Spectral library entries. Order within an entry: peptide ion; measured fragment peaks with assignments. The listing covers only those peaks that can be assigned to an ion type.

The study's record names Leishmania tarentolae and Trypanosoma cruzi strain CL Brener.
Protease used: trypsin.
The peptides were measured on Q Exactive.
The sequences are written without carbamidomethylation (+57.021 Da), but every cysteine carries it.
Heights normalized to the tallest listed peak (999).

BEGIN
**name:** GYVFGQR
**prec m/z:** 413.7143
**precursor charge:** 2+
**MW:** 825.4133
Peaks
(72.082 716) imm(V)
(120.082 158) imm(F)
(136.076 414) imm(Y)
(175.120 98) y1
(193.098 999) a2
(221.093 564) b2
(343.175 57) y3-NH3
(360.200 319) y3
(507.269 679) y4
(606.339 234) y5
END
Match confidence: high, 90%